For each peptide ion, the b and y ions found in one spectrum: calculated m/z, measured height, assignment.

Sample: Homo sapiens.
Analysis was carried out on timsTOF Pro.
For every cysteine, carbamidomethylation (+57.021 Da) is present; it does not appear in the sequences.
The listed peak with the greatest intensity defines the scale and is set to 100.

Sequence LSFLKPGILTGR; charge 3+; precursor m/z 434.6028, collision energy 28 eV
333.188 21 y_3
446.272 14 y_4
559.356 22 y_5
616.378 15 y_6
713.430 100 y_7
841.525 25 y_8
954.609 18 y_9

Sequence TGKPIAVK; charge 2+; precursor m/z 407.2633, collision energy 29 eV
317.218 100 y_3
430.302 54 y_4
497.308 54 b_5
527.355 89 y_5
568.345 66 b_6
655.450 73 y_6
712.472 42 y_7

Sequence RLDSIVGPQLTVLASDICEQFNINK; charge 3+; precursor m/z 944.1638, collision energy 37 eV
635.351 90 y_5
640.372 68 b_12++
684.404 100 b_6
696.914 62 b_13++
741.425 57 b_7
763.410 34 y_6
776.377 41 y_13++
890.004 61 b_17++
892.452 44 y_7
966.537 32 b_9
1052.483 26 y_8
1074.044 61 y_19++
1079.621 32 b_10
1123.578 42 y_20++
1165.567 32 y_9
1180.668 34 b_11
1279.737 6 b_12
1280.594 49 y_10

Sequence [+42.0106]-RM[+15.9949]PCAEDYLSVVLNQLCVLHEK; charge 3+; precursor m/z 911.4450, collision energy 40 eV
276.155 63 y_2
413.214 66 y_3
526.298 44 y_4
570.795 72 y_9++
625.367 52 y_5
676.871 79 y_11++
726.406 54 y_12++
769.922 72 y_13++
785.397 36 y_6
898.482 37 y_7
907.995 100 y_15++
1026.540 20 y_8
1065.549 46 y_18++
1140.583 70 y_9
1194.090 53 y_20++
1253.667 30 y_10
1267.608 70 y_21++
1352.735 27 y_11

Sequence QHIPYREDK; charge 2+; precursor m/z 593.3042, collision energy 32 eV
266.125 100 b_2
379.209 30 b_3
807.400 60 y_6
920.484 24 y_7
924.469 30 b_7
1057.542 18 y_8

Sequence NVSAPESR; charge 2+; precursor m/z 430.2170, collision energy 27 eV
391.194 49 y_3
488.246 41 y_4
559.283 37 y_5
646.315 100 y_6
745.384 22 y_7

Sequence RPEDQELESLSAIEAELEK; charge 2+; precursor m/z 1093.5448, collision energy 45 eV
389.239 59 y_3
498.231 52 b_4
589.319 47 y_5
626.289 47 b_5
718.362 42 y_6
755.332 45 b_6
831.446 47 y_7
989.515 24 y_9
997.458 100 b_8
1084.491 51 b_9
1197.575 53 b_10
1355.644 34 b_12
1431.758 29 y_13
1597.770 73 b_14